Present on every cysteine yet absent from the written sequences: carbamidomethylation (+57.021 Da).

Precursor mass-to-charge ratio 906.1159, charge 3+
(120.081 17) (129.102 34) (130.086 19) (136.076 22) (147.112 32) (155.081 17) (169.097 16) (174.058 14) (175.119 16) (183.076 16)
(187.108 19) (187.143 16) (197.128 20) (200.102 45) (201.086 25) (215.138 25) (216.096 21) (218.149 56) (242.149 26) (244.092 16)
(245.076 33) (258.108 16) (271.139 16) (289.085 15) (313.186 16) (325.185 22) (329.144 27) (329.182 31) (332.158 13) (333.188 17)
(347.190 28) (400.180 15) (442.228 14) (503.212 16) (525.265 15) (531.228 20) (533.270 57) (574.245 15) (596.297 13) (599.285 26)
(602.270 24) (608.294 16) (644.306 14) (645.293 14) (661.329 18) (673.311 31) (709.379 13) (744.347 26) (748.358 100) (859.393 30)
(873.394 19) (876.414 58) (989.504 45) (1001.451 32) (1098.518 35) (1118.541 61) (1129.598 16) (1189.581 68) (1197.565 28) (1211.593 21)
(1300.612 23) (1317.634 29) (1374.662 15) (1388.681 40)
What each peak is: {"y1": 147.112, "y2": 218.149, "y3": 347.190, "y4": 533.270, "y5": 661.329, "y6": 748.358, "y7": 876.414, "y8": 989.504, "y9": 1118.541, "y10": 1189.581, "y11": 1317.634, "y12": 1388.681, "b2": 187.108, "b6": 602.270, "b7": 673.311, "b8": 744.347, "b9": 873.394, "b10": 1001.451, "y1-H2O": 129.102, "y1-NH3": 130.086, "y3-H2O": 329.182, "y5-NH3": 644.306, "y7-NH3": 859.393, "y11-NH3": 1300.612, "b2-H2O": 169.097, "b12-H2O": 1197.565, "internal AE-H2O": 183.076, "internal LT-CO": 187.143, "internal LT-H2O": 197.128, "internal QA": 200.102, "internal AE": 201.086, "internal LT": 215.138, "internal QS": 216.096, "internal QL": 242.149, "internal DQ": 244.092, "internal EQ": 258.108, "internal QAA": 271.139, "internal LAQ": 313.186, "internal AEQ": 329.144, "internal AAEQ": 400.180, "internal AEQL": 442.228}
Call: VSTDQAAAEQLTLAQAELQSQWEAK (confident, 99%)
PTMs: none
Chemical formula: C116H186N32O43
Calculated monoisotopic mass: 2715.3352 Da
Observed mass: 2715.326 Da

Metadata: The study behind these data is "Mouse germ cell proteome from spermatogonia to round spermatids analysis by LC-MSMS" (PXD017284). The sample derives from Mus musculus. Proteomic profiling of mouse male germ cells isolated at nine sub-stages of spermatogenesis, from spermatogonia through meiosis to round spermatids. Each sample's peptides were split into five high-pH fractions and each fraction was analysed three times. Proteins were digested with trypsin. Mass spectrometer Q Exactive HF, fragmentation HCD.